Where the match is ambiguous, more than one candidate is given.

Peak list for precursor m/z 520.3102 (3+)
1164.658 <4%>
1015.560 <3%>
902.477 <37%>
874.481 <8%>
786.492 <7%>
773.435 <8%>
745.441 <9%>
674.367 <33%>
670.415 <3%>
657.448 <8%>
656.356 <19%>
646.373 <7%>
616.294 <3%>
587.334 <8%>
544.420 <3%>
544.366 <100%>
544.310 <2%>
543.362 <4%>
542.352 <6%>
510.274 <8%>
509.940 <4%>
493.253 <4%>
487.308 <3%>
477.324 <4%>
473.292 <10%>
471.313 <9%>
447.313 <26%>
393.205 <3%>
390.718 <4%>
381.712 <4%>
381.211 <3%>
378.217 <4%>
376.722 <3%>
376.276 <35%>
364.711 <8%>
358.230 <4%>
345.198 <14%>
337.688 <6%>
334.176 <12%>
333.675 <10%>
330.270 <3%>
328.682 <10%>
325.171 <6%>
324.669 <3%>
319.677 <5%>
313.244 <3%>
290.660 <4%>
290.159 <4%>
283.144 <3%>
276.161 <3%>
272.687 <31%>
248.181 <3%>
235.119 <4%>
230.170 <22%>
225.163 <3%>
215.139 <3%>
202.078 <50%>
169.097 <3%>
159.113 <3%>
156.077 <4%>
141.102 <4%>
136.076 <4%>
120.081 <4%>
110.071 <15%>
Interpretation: K[TMT6plex]DNSVEIPAK[TMT6plex] (confidence 0.95)
Chemical formula: C63[13C]8H121N15[15N]2O21; Monoisotopic mass: 1557.9132 Da; Explained intensity: 62%; Source protein: Glutamine synthetase type III (EU348_18090, A0A411DRI2); Position in protein: 19-28; Order not fixed by the main ion series: K1-D2
Fragment assignments:
376.276  y1
447.313  y2
544.366  y3
272.687  y3^2+
657.448  y4
786.492  y5
473.292  b2
587.334  b3
674.367  b4
337.688  b4^2+
773.435  b5
902.477  b6
1015.560  b7
656.356  b4-18
328.682  b4-18^2+
378.217  b5-18^2+
330.270  a1
646.373  a4
745.441  a5
874.481  a6
141.102  internal PA-28
169.097  internal PA
230.170  intact tag

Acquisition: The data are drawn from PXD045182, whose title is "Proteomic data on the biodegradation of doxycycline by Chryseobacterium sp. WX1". The sample was prepared from Chryseobacterium sp. P567. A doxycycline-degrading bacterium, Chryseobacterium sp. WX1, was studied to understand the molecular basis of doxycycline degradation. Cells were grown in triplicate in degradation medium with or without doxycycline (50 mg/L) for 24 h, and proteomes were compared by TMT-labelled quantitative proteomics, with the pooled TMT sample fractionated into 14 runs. The sample: strain: WX1; material: cells; time: 24 h; medium: doxycycline degradation medium. Proteins were proteolysed with trypsin. Instrument used: Orbitrap Exploris 480. Fragmentation used: HCD.